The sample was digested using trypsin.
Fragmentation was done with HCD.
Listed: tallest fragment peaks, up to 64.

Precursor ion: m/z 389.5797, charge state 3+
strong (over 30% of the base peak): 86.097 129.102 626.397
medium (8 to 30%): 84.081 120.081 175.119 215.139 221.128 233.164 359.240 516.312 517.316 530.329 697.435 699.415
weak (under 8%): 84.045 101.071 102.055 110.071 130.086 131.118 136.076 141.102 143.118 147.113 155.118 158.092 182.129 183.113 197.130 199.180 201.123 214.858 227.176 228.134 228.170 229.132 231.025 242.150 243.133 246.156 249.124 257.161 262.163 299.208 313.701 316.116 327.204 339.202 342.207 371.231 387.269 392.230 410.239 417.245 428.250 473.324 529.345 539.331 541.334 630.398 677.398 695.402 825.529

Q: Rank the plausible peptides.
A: IEVKAPGIIAR
P(correct): 99%
Competing matches: none close

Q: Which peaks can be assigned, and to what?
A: 84.045 imm. E-H2O, 84.081 imm. K-NH3, 86.097 imm. L/I, 102.055 imm. E, 158.092 y1-NH3, 175.119 y1, 199.180 int(II-CO), 215.139 a2, 227.176 int(II), 228.170 int(VK), 229.132 y2-NH3, 243.133 b2, 246.156 y2, 262.163 b5-H2O^2+, 299.208 int(VKA), 313.701 y6^2+, 339.202 b7-H2O^2+, 359.240 y3, 428.250 int(EVKA), 529.345 y5, 541.334 b5, 626.397 y6, 677.398 b7-H2O, 695.402 b7, 697.435 y7, 825.529 y8

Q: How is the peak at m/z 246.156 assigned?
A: Peak at m/z 246.156, assigned y2: the last 2 residues (AR), charge 1+.